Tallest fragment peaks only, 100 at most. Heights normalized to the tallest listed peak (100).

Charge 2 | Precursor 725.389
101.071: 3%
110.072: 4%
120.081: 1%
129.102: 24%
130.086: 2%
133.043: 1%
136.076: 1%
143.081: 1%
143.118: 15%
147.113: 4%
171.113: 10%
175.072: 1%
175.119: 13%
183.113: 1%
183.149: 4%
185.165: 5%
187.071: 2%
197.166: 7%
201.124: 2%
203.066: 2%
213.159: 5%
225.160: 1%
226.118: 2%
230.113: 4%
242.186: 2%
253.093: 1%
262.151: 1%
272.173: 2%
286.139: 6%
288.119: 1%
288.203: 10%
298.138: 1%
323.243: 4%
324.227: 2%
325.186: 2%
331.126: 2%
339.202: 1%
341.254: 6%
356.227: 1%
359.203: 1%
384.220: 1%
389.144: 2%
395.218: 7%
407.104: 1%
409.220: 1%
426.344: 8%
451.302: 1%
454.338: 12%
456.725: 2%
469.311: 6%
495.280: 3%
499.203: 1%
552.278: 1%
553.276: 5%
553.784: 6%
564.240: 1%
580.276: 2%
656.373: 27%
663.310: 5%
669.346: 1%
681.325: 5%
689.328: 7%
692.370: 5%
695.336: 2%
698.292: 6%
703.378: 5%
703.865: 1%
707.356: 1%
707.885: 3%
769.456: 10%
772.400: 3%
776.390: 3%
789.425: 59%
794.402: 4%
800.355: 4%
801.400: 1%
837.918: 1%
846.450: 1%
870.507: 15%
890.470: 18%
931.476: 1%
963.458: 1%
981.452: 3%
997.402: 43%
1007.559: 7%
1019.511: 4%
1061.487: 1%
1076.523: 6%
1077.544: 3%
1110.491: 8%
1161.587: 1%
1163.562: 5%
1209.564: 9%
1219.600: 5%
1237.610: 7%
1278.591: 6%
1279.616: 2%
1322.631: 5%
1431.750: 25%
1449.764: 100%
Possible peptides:
  LVDDHTLPSLSPR (prob. 99%)
Molecular formula: C63H104N18O21
Theoretical neutral mass: 1448.7623 Da
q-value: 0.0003
Neutral mass: 1448.763 Da
Stretches of unproven order: L1-V2, P8-L10
Annotated peaks:
- 110.07: immonium H
- 175.12: y1
- 185.17: a2
- 213.16: b2
- 272.17: y2
- 359.20: y3
- 495.28: y9-H2O++
- 552.28: a5
- 553.28: y10-NH3++
- 580.28: b5
- 656.37: y6
- 663.31: b6-H2O
- 681.33: b6
- 769.46: y7
- 776.39: b7-H2O
- 794.40: b7
- 870.51: y8
- 1007.56: y9
- 1219.60: y11-H2O
- 1237.61: y11
- 1449.76: precursor

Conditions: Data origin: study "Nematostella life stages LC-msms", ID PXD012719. The origin of the sample is Nematostella vectensis. The peptides come from proteins digested with trypsin. Mass spectrometer used: Q Exactive. Processing: isotope clusters collapsed and converted to charge 1; other peaks left as measured.